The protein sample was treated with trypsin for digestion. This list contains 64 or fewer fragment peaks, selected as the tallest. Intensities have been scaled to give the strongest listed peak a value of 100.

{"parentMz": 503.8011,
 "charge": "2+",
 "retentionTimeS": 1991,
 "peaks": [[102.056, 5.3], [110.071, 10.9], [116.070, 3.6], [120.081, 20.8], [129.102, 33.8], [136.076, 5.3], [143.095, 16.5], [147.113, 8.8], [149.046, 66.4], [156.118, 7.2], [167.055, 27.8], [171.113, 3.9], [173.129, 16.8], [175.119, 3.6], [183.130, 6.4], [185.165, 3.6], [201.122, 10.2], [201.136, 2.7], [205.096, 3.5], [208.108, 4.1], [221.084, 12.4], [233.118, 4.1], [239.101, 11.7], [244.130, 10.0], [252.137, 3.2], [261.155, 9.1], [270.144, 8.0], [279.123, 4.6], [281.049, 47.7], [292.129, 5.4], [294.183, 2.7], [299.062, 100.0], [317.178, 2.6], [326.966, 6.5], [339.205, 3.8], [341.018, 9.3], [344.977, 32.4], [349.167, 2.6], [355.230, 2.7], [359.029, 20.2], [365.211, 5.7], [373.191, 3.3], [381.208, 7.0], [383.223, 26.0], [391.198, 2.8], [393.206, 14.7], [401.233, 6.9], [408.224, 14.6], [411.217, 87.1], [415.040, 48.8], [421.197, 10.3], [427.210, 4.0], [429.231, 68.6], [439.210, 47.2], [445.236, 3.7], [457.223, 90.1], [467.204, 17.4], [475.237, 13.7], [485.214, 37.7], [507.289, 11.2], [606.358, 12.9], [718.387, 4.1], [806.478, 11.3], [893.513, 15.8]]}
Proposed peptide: ISSIVVFNK, probability 0.99
PTMs: none
Molecular formula: C47H79N11O13
Theoretical neutral mass: 1005.5859 Da
Matched intensity: 19%
Bonds covered: 7 of 8
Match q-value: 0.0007
Neutral mass: 1005.588 Da
Ions assigned:
120.081,imm(F)
129.102,y1-H2O
147.113,y1
173.129,a2
201.122,b2
244.130,y2-NH3
261.155,y2
270.144,b3-H2O
383.223,b4-H2O
391.198,y3-NH3
401.233,b4
408.224,y3
507.289,y4
606.358,y5
806.478,y7
893.513,y8